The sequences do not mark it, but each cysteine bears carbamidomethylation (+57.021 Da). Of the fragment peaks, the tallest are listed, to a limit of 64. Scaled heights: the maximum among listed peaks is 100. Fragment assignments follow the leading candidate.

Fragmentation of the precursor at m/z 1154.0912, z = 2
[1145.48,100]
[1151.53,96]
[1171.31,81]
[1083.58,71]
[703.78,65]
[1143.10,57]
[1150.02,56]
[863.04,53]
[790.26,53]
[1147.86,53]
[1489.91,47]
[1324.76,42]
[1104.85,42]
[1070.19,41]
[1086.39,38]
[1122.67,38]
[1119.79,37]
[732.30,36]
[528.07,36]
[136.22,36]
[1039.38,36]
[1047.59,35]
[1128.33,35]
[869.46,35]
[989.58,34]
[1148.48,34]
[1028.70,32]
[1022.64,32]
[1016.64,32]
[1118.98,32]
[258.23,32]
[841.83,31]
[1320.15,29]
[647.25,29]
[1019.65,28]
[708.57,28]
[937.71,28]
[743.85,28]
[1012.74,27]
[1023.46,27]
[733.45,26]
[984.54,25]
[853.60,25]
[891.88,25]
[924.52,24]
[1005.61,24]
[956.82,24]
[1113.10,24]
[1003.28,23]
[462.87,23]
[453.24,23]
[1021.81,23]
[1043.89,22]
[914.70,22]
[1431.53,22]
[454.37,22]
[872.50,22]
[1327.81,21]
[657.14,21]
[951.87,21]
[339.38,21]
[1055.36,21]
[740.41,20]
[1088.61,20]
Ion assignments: 136.22 -> Y immonium | 657.14 -> b(8) | 740.41 -> b(9)-H2O | 853.60 -> b(10)-H2O | 984.54 -> b(11) | 1145.48 -> p-H2O(2+) | 1151.53 -> y(11) | 1324.76 -> b(14)-H2O
Best hit: GAAADLTGTLLTAWAYAGAGDGKR, probability 0.60

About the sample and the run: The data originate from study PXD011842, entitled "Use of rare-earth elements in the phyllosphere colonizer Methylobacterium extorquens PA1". The sample was prepared from Methylorubrum extorquens PA1. Experimental condition: strain: PA1; material: bacterial cells; setting: in planta (Arabidopsis thaliana phyllosphere). Digestion of the proteins employed trypsin. Tandem mass spectra were obtained on Orbitrap Fusion by means of HCD fragmentation. Expect fragment mass errors of up to 0.5 m/z.